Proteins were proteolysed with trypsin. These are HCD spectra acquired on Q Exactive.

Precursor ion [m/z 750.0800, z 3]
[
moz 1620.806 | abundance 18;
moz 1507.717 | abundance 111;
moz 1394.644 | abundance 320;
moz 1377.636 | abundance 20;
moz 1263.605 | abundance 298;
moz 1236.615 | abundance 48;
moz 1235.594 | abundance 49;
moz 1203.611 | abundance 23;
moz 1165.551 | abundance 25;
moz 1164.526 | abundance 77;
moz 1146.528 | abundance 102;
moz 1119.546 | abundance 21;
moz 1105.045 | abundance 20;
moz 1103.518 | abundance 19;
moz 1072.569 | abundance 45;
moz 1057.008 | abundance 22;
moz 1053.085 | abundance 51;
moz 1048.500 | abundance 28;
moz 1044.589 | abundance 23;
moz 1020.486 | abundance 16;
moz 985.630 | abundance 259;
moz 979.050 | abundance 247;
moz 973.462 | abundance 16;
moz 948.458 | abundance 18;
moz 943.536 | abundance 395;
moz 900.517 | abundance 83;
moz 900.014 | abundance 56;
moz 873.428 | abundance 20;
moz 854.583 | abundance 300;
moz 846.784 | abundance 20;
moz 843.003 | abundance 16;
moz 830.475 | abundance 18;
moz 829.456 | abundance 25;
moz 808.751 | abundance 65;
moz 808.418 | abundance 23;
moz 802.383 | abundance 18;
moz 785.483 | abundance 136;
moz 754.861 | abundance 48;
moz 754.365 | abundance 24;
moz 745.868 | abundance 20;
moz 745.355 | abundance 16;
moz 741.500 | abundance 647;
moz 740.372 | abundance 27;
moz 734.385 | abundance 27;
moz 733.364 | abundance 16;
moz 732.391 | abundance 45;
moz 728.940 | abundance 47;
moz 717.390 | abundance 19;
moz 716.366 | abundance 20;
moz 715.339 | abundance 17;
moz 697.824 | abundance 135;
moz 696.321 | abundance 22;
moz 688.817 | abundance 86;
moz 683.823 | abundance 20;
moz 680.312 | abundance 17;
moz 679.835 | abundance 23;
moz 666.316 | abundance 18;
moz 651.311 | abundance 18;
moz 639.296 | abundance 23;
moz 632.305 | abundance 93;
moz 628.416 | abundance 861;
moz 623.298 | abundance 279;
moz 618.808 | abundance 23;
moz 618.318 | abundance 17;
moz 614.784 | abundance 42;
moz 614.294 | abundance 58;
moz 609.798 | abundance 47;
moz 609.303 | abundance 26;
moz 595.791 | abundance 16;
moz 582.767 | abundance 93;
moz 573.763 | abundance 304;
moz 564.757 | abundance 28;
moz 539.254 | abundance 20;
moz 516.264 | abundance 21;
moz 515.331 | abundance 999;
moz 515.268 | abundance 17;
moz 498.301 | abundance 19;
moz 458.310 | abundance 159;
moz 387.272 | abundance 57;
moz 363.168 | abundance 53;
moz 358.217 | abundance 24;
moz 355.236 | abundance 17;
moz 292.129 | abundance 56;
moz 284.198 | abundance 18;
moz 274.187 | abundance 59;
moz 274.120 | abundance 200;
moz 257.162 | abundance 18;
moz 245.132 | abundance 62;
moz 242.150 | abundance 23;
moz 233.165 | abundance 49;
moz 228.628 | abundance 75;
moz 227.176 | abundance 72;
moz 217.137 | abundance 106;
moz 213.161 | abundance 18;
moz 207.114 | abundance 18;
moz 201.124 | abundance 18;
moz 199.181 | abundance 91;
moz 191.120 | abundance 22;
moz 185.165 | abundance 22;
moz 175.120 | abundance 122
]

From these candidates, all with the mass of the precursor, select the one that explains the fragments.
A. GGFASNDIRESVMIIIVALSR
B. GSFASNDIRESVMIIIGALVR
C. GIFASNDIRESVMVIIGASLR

B

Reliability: 99%
Annotation: 175.12 is y1 | 185.17 is internal LV-CO | 199.18 is internal II-CO | 213.16 is internal LV | 217.14 is internal MI-CO | 227.18 is internal II | 242.15 is internal IGA | 245.13 is internal MI | 257.16 is y2-NH3 | 274.12 is b3-H2O | 274.19 is y2 | 284.20 is internal IIG | 292.13 is b3 | 355.24 is internal IIGA | 358.22 is internal MII | 363.17 is b4 | 387.27 is y3 | 458.31 is y4 | 498.30 is y5-NH3 | 515.33 is y5 | 539.25 is b10^2+ | 573.76 is b11-H2O^2+ | 582.77 is b11^2+ | 623.30 is b12-H2O^2+ | 628.42 is y6 | 632.31 is b12^2+ | 688.82 is b13-H2O^2+ | 697.82 is b13^2+ | 728.94 is y13^2+ | 741.50 is y7 | 745.36 is b14-H2O^2+ | 754.37 is b14^2+ | 785.48 is y14^2+ | 843.00 is y15^2+ | 854.58 is y8 | 900.01 is y16^2+ | 900.52 is y16^2+ iso1 | 943.54 is y17^2+ | 948.46 is b9 | 979.05 is y18^2+ | 985.63 is y9 | 1146.53 is b11-H2O | 1164.53 is b11 | 1263.61 is b12 | 1394.64 is b13 | 1507.72 is b14 | 1620.81 is b15